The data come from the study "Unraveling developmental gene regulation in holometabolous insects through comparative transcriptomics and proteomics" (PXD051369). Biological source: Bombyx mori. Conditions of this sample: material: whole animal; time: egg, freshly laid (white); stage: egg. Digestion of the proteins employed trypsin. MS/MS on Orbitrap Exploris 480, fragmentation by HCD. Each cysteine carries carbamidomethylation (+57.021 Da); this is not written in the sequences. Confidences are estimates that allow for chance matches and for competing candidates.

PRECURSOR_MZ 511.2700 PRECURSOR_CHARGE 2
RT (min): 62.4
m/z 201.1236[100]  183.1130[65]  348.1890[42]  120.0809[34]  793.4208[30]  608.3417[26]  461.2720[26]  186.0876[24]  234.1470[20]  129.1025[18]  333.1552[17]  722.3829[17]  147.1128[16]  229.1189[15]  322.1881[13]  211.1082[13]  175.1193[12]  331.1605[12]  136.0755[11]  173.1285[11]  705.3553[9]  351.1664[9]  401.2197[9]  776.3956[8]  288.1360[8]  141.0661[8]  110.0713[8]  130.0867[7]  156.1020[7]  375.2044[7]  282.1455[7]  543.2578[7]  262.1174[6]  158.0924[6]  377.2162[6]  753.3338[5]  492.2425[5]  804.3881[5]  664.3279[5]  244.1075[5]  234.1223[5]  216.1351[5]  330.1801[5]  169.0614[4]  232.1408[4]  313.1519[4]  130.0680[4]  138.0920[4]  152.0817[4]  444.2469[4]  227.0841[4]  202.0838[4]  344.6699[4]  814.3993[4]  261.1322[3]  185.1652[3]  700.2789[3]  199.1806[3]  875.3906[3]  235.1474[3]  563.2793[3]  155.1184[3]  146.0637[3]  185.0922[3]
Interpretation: EVANFLNSK
Confidence in the match: very strong, 99%
Lower-ranked matches: none
PTMs: none; Mass error: +1.4 ppm; Bonds covered: 7 of 8; Measured neutral mass: 1020.525 Da
Peak labels:
* 201.1236 = a2
* 348.1890 = y3
* 120.0809 = imm(F)
* 793.4208 = y7
* 608.3417 = y5
* 461.2720 = y4
* 186.0876 = AN internal
* 234.1470 = y2
* 129.1025 = y1-H2O
* 333.1552 = ANF internal
* 722.3829 = y6
* 147.1128 = y1
* 229.1189 = b2
* 211.1082 = b2-H2O
* 331.1605 = y3-NH3
* 705.3553 = y6-NH3
* 776.3956 = y7-NH3
* 130.0867 = y1-NH3
* 375.2044 = NFL internal
* 282.1455 = b3-H2O
* 543.2578 = b5-H2O
* 262.1174 = NF internal
* 158.0924 = AN-CO internal
* 234.1223 = NF-CO internal
* 216.1351 = y2-H2O
* 330.1801 = y3-H2O
* 444.2469 = y4-NH3
* 202.0838 = NS internal